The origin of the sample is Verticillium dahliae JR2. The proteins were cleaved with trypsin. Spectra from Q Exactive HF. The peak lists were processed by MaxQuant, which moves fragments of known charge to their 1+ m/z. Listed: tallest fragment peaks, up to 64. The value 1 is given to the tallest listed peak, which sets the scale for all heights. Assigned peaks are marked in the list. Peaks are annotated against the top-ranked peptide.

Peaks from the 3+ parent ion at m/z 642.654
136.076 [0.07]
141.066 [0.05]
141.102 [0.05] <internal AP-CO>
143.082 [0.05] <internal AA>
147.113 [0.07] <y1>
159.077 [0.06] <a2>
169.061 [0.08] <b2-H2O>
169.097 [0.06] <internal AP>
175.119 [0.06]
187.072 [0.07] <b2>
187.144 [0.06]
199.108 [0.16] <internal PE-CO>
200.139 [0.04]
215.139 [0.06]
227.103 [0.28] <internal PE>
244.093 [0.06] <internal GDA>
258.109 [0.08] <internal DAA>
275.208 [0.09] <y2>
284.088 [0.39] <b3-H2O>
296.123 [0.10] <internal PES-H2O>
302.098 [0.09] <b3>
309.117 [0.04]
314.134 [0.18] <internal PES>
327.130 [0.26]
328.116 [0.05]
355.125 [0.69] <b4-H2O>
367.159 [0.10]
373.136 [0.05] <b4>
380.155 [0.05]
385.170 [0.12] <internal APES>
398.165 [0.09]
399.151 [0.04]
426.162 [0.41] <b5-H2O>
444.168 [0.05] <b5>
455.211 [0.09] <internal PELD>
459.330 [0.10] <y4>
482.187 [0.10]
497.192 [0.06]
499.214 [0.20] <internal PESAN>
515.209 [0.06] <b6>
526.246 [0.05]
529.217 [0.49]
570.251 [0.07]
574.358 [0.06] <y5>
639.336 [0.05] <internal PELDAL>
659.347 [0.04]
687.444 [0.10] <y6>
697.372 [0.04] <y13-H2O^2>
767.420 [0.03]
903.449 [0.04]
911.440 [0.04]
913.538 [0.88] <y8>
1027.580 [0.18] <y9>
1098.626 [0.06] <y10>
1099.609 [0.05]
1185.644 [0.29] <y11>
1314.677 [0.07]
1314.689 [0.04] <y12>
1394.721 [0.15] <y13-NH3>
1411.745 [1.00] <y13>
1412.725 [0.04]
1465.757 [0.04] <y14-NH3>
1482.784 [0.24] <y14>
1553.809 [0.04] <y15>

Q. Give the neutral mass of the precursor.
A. The calculation (m/z − 1.00728) × 3 returns 1924.940 Da.

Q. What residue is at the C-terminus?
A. Lysine, symbol K.

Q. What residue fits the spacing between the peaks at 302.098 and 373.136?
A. Here the gap is 71.038, a match for alanine (A) with its residue mass of 71.037.

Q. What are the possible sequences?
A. EGDAAAPESANPELDALKK
Probability: 0.99

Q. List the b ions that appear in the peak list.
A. b2, b3, b4, b5 and b6.

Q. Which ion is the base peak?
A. The peak at m/z 1411.745 is y13: the last 13 residues (PESANPELDALKK), charge 1+.

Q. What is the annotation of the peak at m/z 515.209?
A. The signal at m/z 515.209 is annotated b6: the first 6 residues (EGDAAA), charge 1+.